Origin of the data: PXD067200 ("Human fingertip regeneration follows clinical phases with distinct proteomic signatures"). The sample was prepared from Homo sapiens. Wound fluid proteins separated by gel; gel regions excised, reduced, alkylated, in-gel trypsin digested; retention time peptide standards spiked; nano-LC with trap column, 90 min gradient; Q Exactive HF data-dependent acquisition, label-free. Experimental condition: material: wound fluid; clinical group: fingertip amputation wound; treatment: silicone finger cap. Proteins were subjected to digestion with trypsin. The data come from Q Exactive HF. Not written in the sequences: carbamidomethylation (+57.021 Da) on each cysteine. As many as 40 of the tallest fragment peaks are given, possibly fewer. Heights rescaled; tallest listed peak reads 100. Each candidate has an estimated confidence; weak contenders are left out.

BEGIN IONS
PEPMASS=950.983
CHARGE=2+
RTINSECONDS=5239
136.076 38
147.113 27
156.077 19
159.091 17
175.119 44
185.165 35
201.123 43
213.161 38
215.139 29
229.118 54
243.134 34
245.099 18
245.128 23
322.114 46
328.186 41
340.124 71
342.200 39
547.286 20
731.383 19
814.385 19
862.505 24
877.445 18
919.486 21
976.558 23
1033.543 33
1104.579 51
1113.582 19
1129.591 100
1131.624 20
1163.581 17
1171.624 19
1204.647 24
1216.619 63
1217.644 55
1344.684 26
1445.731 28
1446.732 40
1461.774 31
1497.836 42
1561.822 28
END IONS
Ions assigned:
175.119  y1
862.505  y8
976.558  y9
1204.647  y11
1561.822  y14
340.124  b3
1497.836  y14-CH4SO
322.114  b3-H2O
Peptide call: SDHPM(+15.99)IDINGIIVFGTR [very likely]
Modifications: oxidation on M5
Chemical formula: C83H133N23O26S
Protein match: Collagen alpha-1(V) chain (COL5A1, P20908)
Species: Homo sapiens